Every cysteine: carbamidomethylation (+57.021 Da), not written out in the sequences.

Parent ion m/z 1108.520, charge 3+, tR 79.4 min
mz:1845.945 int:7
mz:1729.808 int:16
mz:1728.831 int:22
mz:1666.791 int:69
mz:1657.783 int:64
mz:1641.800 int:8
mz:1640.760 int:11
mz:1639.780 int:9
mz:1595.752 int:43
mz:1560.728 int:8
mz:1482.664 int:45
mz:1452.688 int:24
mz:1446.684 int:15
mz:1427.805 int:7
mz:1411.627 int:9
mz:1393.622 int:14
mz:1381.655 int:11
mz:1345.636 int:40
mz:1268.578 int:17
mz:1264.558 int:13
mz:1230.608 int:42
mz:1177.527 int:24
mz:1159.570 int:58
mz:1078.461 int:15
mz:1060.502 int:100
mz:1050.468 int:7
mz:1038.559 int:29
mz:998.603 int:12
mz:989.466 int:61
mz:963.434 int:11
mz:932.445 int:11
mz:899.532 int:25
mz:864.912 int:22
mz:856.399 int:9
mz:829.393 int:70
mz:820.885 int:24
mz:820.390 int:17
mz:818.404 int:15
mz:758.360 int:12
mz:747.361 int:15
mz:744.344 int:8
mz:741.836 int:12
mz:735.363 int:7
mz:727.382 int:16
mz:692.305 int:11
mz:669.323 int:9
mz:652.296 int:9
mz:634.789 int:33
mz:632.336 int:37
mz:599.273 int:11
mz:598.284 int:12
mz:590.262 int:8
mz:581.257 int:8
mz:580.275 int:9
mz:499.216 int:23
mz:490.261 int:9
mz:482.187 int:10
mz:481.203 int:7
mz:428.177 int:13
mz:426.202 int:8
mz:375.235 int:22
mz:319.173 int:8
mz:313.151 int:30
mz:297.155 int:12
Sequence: DVPAQEWDHVSFAIAPNTN[Deamidated]AVAGNADAADVTR
Certainty: confident
Molecular formula: C143H215N41O51 | Explained intensity: 76% | Protein's organism: Myxococcus xanthus | Observed mass: 3322.538 Da
Ions assigned: 297.155 (internal PAQ), 313.151 (internal PNT), 375.235 (y3), 426.202 (internal PAQE), 428.177 (internal PNTN[Deamidated]), 490.261 (y4), 499.216 (internal PNTN[Deamidated]A), 598.284 (internal PNTN[Deamidated]AV), 632.336 (y6), 741.836 (b13^2+), 747.361 (y7), 818.404 (y8), 820.390 (y17-H2O^2+), 820.885 (y17-NH3^2+), 829.393 (y17^2+), 856.399 (y18-NH3^2+), 864.912 (y18^2+), 932.445 (y9), 989.466 (y10), 1050.468 (a9), 1060.502 (y11), 1078.461 (b9), 1159.570 (y12), 1177.527 (b10), 1230.608 (y13), 1264.558 (b11), 1345.636 (y14), 1393.622 (b12-H2O), 1411.627 (b12), 1446.684 (y15), 1482.664 (b13), 1560.728 (y16), 1595.752 (b14), 1639.780 (y17-H2O), 1640.760 (y17-NH3), 1657.783 (y17), 1666.791 (b15), 1728.831 (y18)

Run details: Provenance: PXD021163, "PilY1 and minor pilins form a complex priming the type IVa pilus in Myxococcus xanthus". Species of origin: Myxococcus xanthus DK 1622. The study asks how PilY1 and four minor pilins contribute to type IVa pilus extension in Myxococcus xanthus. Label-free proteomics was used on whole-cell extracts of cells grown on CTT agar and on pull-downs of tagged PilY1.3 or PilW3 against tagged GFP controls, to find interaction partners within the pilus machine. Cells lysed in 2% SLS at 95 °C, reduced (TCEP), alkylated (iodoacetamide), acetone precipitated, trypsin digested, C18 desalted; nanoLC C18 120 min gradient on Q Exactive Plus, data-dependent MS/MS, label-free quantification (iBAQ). Conditions of this sample: strain: DK1622 derivative. Proteins were digested with trypsin.